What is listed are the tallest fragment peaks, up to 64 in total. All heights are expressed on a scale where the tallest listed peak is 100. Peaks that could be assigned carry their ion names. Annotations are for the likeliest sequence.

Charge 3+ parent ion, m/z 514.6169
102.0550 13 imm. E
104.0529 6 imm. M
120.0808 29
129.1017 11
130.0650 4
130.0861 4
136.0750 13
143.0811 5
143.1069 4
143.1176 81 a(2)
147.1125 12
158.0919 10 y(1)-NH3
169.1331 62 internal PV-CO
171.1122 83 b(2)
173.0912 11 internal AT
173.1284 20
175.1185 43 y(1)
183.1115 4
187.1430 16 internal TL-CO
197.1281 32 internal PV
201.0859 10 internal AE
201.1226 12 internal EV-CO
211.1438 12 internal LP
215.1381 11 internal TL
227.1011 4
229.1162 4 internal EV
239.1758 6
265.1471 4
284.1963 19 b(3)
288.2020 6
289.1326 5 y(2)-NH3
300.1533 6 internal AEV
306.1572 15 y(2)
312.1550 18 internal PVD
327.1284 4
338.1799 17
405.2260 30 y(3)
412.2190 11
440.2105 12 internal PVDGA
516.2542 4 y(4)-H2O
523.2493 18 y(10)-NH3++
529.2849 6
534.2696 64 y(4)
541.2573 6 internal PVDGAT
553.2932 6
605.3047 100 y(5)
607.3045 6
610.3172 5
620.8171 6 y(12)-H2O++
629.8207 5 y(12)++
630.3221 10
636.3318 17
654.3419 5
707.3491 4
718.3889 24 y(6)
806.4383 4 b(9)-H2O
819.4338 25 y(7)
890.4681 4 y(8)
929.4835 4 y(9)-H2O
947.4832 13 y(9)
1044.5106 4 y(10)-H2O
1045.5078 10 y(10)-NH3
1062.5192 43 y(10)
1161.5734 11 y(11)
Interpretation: AVLPVDGATLAEVMR 99%
Modifications: none; Cleavages seen: 13 of 14; From protein: Clustered mitochondria protein homolog (CLUH, O75153); Location: 766-780; Measured neutral mass: 1540.829 Da

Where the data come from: Sample organism: Homo sapiens. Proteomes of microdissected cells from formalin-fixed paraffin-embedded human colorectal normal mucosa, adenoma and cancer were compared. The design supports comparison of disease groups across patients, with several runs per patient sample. Recorded for this sample: material: colorectal tissue, microdissected cells (FFPE); clinical group: adenoma. Fragmentation was carried out by HCD.